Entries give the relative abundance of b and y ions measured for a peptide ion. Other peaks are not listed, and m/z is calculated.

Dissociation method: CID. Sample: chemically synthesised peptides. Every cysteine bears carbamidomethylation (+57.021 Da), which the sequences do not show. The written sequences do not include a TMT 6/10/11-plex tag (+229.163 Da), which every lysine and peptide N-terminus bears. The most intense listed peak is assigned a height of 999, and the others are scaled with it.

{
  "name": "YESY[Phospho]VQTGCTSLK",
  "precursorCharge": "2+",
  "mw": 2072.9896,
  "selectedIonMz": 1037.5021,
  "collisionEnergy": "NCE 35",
  "x": [376.276, 393.234, 489.360, 522.276, 576.392, 609.308, 611.837, 677.440, 733.352, 776.868, 837.470, 841.389, 852.338, 894.492, 951.406, 995.539, 1079.465, 1123.598, 1180.512, 1222.666, 1237.534, 1397.565, 1465.696, 1498.612, 1552.728, 1585.644, 1681.771, 1698.728],
  "intensity": [619, 260, 260, 679, 350, 220, 10, 410, 10, 60, 250, 30, 280, 859, 749, 999, 639, 629, 110, 519, 120, 170, 110, 40, 490, 20, 250, 70],
  "assignment": ["y1", "b1", "y2", "b2", "y3", "b3", "y9++", "y4", "y10++", "y11++", "y5", "y12++", "b4", "y6", "b5", "y7", "b6", "y8", "b7", "y9", "b8", "b9", "y10", "b10", "y11", "b11", "y12", "b12"]
}

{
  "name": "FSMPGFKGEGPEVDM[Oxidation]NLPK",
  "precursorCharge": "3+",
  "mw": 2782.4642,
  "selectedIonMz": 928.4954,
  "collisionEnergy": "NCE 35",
  "x": [376.276, 377.239, 464.271, 473.328, 595.311, 627.359, 720.391, 748.902, 749.385, 847.491, 861.950, 896.454, 911.484, 968.998, 1095.088, 1099.537, 1156.079, 1204.605, 1344.703],
  "intensity": [125, 62, 125, 500, 187, 125, 562, 125, 125, 250, 437, 125, 187, 999, 312, 125, 375, 125, 62],
  "assignment": ["y1", "b1", "b2", "y2", "b3", "b7++", "b9++", "b10++", "b5", "y5", "b12++", "b6", "b13++", "b14++", "y16++", "b16++", "b17++", "b18++", "y10"]
}

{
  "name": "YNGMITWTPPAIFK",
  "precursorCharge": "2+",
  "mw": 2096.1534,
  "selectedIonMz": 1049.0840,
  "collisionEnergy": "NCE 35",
  "x": [376.276, 393.234, 507.276, 523.344, 564.298, 636.428, 695.338, 707.465, 804.518, 808.422, 901.571, 909.470, 1002.619, 1095.549, 1188.698, 1196.597, 1289.745, 1402.830, 1461.740, 1574.824, 1590.891, 1704.934, 1721.892],
  "intensity": [80, 20, 40, 120, 70, 80, 230, 40, 110, 230, 999, 200, 250, 150, 110, 480, 170, 60, 20, 30, 20, 30, 20],
  "assignment": ["y1", "b1", "b2", "y2", "b3", "y3", "b4", "y4", "y5", "b5", "y6", "b6", "y7", "b7", "y8", "b8", "y9", "y10", "b11", "b12", "y12", "y13", "b13"]
}

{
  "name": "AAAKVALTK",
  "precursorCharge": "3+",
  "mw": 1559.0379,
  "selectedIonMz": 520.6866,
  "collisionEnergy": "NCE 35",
  "x": [188.642, 295.707, 301.207, 331.226, 372.244, 376.276, 380.760, 400.773, 443.282, 450.308, 477.323, 485.826, 542.368, 559.389, 590.407, 592.892, 594.908, 630.426, 661.445, 760.513, 800.539, 899.608, 970.645, 1083.729],
  "intensity": [30, 10, 140, 20, 130, 400, 60, 509, 150, 500, 500, 999, 450, 110, 360, 250, 300, 549, 390, 190, 20, 20, 30, 20],
  "assignment": ["y1++", "y3++", "b1", "y4++", "b2", "y1", "y5++", "b4++", "b3", "b5++", "y2", "b6++", "b7++", "y6++", "y3", "b8++", "y7++", "y8++", "y4", "y5", "b4", "b5", "b6", "b7"]
}

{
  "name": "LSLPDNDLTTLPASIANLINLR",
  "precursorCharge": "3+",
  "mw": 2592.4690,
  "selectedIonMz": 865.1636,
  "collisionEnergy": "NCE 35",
  "x": [288.203, 343.254, 402.246, 463.793, 515.330, 543.370, 591.354, 628.414, 640.423, 698.420, 742.457, 748.943, 755.450, 805.485, 813.494, 869.493, 920.020, 926.578, 977.534, 984.520, 1013.610, 1026.060, 1082.602, 1084.647, 1097.604, 1126.118, 1181.700, 1198.652, 1294.784, 1299.699, 1395.832, 1412.783],
  "intensity": [30, 20, 160, 20, 120, 80, 190, 40, 20, 999, 160, 20, 40, 50, 230, 10, 20, 130, 10, 80, 60, 10, 20, 20, 90, 30, 659, 30, 20, 40, 20, 250],
  "assignment": ["y2", "b1", "y3", "y8++", "y4", "b3", "y11++", "y5", "b4", "y13++", "y6", "y14++", "b5", "y15++", "y7", "b6", "y17++", "y8", "y18++", "b7", "y9", "y19++", "y20++", "y10", "b8", "y21++", "y11", "b9", "y12", "b10", "y13", "b11"]
}

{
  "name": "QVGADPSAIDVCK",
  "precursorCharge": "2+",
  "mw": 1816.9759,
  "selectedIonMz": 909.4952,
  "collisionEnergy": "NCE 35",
  "x": [358.229, 376.276, 457.297, 514.319, 536.306, 585.356, 635.375, 700.383, 750.402, 863.486, 884.468, 934.523, 955.505, 1021.555, 1068.589, 1118.608, 1183.616, 1233.635, 1282.684, 1304.672, 1361.693, 1442.715, 1460.762],
  "intensity": [90, 30, 70, 50, 70, 60, 210, 989, 80, 50, 10, 30, 20, 10, 30, 999, 130, 40, 30, 20, 80, 10, 60],
  "assignment": ["b1", "y1", "b2", "b3", "y2", "b4", "y3", "b5", "y4", "y5", "b7", "y6", "b8", "y7", "b9", "y8", "b10", "y9", "b11", "y10", "y11", "b12", "y12"]
}

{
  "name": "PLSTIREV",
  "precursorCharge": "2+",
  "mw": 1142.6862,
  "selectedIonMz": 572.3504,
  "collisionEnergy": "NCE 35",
  "x": [247.129, 327.223, 403.230, 409.243, 440.307, 449.290, 513.811, 516.314, 527.339, 617.362, 628.387, 704.394, 741.471, 817.478, 897.572],
  "intensity": [20, 10, 40, 40, 200, 639, 999, 709, 150, 70, 240, 200, 280, 110, 40],
  "assignment": ["y2", "b1", "y3", "y7++", "b2", "b6++", "b7++", "y4", "b3", "y5", "b4", "y6", "b5", "y7", "b6"]
}

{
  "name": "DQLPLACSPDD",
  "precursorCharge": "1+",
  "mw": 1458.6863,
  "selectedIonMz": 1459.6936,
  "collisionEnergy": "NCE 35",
  "x": [433.157, 473.256, 586.340, 593.187, 664.224, 683.393, 796.477, 867.514, 874.361, 987.445, 1027.544, 1114.576, 1115.504, 1211.629, 1326.656],
  "intensity": [20, 220, 480, 30, 30, 120, 400, 539, 619, 130, 539, 709, 270, 40, 999],
  "assignment": ["y4", "b2", "b3", "y5", "y6", "b4", "b5", "b6", "y8", "y9", "b7", "b8", "y10", "b9", "b10"]
}